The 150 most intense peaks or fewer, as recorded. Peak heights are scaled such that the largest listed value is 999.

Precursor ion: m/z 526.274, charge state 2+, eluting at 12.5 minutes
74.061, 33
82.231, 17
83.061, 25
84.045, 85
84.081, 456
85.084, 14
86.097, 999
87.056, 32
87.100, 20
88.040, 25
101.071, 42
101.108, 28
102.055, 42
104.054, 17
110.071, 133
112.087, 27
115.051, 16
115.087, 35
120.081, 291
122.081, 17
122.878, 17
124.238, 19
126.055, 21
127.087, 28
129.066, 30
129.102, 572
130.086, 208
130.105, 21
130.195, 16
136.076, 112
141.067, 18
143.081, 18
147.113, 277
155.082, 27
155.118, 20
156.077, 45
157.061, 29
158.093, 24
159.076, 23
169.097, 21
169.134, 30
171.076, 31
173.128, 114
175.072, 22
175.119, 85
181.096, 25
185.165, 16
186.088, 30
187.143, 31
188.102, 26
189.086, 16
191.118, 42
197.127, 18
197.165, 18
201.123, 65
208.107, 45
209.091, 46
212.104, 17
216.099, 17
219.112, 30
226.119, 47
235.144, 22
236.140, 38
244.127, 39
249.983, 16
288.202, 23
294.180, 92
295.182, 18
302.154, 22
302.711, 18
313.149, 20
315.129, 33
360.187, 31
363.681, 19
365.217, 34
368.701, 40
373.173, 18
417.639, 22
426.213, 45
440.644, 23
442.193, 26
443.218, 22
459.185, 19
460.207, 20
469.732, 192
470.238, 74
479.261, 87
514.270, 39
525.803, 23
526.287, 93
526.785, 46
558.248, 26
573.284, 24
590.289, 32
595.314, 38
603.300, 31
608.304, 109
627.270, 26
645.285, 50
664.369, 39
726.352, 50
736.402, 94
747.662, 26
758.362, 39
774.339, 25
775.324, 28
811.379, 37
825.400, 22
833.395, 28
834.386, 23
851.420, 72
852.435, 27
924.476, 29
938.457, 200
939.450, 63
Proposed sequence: ISDKENAFK (confidence 0.99)
Elemental formula: C46H74N12O16
Theoretical neutral mass: 1050.5346 Da
Intensity explained: 67%
Protein: 26S proteasome regulatory subunit RPN7, putative (PF3D7_1129200, Q8II71)
Organism: Plasmodium falciparum
Order not shown by the fragments: none
Peaks accounted for: Imm-E-H2O at 84.045 | Imm-K-NH3 at 84.081 | Imm-K-NH3 iso1 at 85.084 | Imm-L/I at 86.097 | Imm-N at 87.056 | Imm-L/I iso1 at 87.100 | Imm-D at 88.040 | Imm-K at 101.108 | Imm-E at 102.055 | Imm-F at 120.081 | y1-H2O at 129.102 | y1-NH3 at 130.086 | y1-H2O iso1 at 130.105 | y1 at 147.113 | internal-NA-CO at 158.093 | a2 at 173.128 | internal-NA at 186.088 | internal-AF-CO at 191.118 | b2 at 201.123 | internal-AF at 219.112 | internal-DK at 244.127 | y2 at 294.180 | y2 iso1 at 295.182 | internal-ENA at 315.129 | y6-NH3²⁺ at 360.187 | y3 at 365.217 | y6²⁺ at 368.701 | internal-DKE at 373.173 | y7²⁺ at 426.213 | y8²⁺ at 469.732 | y8²⁺ iso1 at 470.238 | y4 at 479.261 | b5 at 573.284 | y5-H2O at 590.289 | y5 at 608.304 | y6 at 736.402 | b7 at 758.362 | y7-NH3 at 834.386 | y7 at 851.420 | y8 at 938.457

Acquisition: The sample was prepared from Plasmodium falciparum 3D7. Sample conditions: genotype: episomal PfRbx1-myc expression; treatment: Myc-Trap immunoprecipitation; extract: anti-Myc immunoprecipitate eluate. The digest was prepared with trypsin. Peptides were fragmented with HCD and the spectra were recorded on Q Exactive HF.